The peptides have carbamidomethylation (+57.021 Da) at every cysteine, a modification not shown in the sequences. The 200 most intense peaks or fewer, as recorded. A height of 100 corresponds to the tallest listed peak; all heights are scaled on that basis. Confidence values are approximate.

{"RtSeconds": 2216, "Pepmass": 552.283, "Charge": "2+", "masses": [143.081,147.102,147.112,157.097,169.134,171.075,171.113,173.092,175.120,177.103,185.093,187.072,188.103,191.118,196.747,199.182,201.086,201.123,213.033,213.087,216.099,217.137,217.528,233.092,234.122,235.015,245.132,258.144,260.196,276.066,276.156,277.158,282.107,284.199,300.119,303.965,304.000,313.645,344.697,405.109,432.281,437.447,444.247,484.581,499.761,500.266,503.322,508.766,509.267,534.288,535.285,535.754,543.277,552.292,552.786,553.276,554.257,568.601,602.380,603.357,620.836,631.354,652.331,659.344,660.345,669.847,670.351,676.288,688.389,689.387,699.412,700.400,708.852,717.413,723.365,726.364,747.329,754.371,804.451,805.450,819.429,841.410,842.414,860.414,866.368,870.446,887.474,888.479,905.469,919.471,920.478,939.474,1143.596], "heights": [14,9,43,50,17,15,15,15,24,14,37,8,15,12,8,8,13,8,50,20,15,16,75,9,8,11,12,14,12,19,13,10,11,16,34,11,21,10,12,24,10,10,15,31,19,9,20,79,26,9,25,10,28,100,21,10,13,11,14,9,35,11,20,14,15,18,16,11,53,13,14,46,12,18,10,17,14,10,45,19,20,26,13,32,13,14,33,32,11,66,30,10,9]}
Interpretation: SPDSDVAATLK
P(correct): 0.99
Not ruled out: -
Mods: none; Formula: C46H78N12O19; Theoretical neutral mass: 1102.5506 Da; Protein: Eukaryotic translation initiation factor 5B (EIF5B, F1N6Y7); Protein positions: 766-776; Species: Bos taurus
Identified fragments:
* 147.11 = y1
* 260.20 = y2
* 432.28 = y4
* 503.32 = y5
* 602.38 = y6
* 717.41 = y7
* 804.45 = y8
* 919.47 = y9
* 508.77 = y10++
* 185.09 = b2
* 300.12 = b3
* 699.41 = y7-H2O
* 700.40 = y7-NH3
* 499.76 = y10-H2O++
* 282.11 = b3-H2O
* 157.10 = a2
* 543.28 = prec-H2O++
* 500.27 = y10-H2O++ 13C
* 509.27 = y10++ 13C
* 805.45 = y8 13C
* 920.48 = y9 13C

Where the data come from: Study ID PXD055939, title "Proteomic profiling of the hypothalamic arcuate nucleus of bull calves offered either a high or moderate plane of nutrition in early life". The sample is from Bos taurus. Conditions of this sample: material: hypothalamic arcuate nucleus. Digestion of the proteins employed trypsin. Precursors were fragmented using HCD; instrument: Q Exactive HF.